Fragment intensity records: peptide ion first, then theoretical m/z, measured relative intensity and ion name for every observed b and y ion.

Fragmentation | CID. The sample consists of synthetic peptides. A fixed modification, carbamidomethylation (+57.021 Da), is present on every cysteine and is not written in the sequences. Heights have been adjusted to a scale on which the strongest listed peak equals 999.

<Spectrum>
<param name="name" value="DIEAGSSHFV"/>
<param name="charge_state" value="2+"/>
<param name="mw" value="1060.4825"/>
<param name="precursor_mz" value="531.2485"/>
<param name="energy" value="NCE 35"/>
<moz>229.12 265.15 288.64 317.15 352.67 358.16 399.17 402.21 417.19 429.20 472.71 473.74 486.22 489.25 573.25 576.28 633.30 660.28 704.34 797.34 833.38 944.41</moz>
<y>390 100 10 40 20 330 160 100 240 519 100 150 270 250 110 230 849 20 739 190 999 140</y>
<label>"b2" "y2" "y5²⁺" "y6²⁺" "y7²⁺" "b3" "b8²⁺" "y3" "y8²⁺" "b4" "b9²⁺" "y9²⁺" "b5" "y4" "b6" "y5" "y6" "b7" "y7" "b8" "y8" "b9"</label>
</Spectrum>

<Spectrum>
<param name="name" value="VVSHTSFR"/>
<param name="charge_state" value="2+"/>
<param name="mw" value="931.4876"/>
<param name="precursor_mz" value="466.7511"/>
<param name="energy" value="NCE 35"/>
<moz>175.12 199.14 286.18 306.16 322.19 324.17 367.68 379.70 409.22 417.22 423.24 510.27 524.28 611.31 647.33 734.36 758.38 833.43</moz>
<y>70 100 40 20 20 170 999 20 170 240 80 250 50 10 160 579 40 10</y>
<label>"y1" "b2" "b3" "b6²⁺" "y2" "y5²⁺" "y6²⁺" "b7²⁺" "y3" "y7²⁺" "b4" "y4" "b5" "b6" "y5" "y6" "b7" "y7"</label>
</Spectrum>

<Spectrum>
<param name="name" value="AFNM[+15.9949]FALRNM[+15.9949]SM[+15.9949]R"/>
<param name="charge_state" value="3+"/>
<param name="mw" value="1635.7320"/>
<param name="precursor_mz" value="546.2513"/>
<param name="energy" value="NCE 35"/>
<moz>175.12 219.11 333.16 409.19 413.69 470.23 480.19 484.24 505.75 556.22 579.28 614.78 627.26 652.80 658.30 670.26 698.30 709.82 783.35 811.38</moz>
<y>20 80 20 30 70 90 40 40 130 10 180 20 20 130 10 30 20 999 20 20</y>
<label>"y1" "b2" "b3" "y3" "y6²⁺" "y7²⁺" "b4" "b8²⁺" "y8²⁺" "y4" "y9²⁺" "b10²⁺" "b5" "y10²⁺" "b11²⁺" "y5" "b6" "y11²⁺" "y12²⁺" "b7"</label>
</Spectrum>

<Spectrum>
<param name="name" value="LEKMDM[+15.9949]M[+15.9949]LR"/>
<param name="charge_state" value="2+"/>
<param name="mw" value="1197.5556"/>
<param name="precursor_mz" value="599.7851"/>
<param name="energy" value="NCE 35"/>
<moz>243.13 371.23 478.72 502.27 543.24 582.27 617.30 697.30 764.33 828.34 956.44 1024.45</moz>
<y>51 51 999 179 179 410 179 256 205 435 128 51</y>
<label>"b2" "b3" "y7²⁺" "b4" "y8²⁺" "y4" "b5" "y5" "b6" "y6" "y7" "b8"</label>
</Spectrum>